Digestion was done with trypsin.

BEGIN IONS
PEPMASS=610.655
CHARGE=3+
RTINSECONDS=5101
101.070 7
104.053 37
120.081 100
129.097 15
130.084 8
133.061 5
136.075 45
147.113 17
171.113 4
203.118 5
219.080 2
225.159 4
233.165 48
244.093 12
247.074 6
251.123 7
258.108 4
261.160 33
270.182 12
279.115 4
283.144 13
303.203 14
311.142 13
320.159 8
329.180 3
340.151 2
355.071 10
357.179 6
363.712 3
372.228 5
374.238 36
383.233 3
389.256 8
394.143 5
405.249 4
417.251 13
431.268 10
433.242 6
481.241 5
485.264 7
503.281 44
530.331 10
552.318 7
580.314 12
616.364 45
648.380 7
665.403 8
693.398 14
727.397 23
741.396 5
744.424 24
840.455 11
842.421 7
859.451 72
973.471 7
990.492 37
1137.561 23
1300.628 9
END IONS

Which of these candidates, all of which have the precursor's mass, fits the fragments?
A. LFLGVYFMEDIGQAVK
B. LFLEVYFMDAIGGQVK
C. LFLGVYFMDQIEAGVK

Candidate C. In terms of matched b and y ions, the counts are 11 for A, 5 for B and 15 for C.

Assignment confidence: 99%
Peak annotations:
| m/z | ion |
|---|---|
| 147.113 | y1 |
| 303.203 | y3 |
| 503.281 | y5 |
| 616.364 | y6 |
| 744.424 | y7 |
| 859.451 | y8 |
| 990.492 | y9 |
| 1137.561 | y10 |
| 1300.628 | y11 |
| 261.160 | b2 |
| 374.238 | b3 |
| 431.268 | b4 |
| 530.331 | b5 |
| 693.398 | b6 |
| 840.455 | b7 |
| 130.084 | y1-17 |
| 485.264 | y5-18 |
| 727.397 | y7-17 |
| 363.712 | y7-18^2 |
| 842.421 | y8-17 |
| 973.471 | y9-17 |
| 233.165 | a2 |
| 665.403 | a6 |
| 171.113 | internal LG |
| 219.080 | internal MD-28 |
| 244.093 | internal DQ |
| 247.074 | internal MD |
| 251.123 | internal FM-28 |
| 258.108 | internal EAG |
| 270.182 | internal LGV |
| 279.115 | internal FM |
| 320.159 | internal GVY |
| 357.179 | internal DQI |
| 394.143 | internal FMD |
| 417.251 | internal FLGV |
| 433.242 | internal LGVY |
| 101.070 | Q immonium |
| 104.053 | M immonium |
| 120.081 | F immonium |
| 136.075 | Y immonium |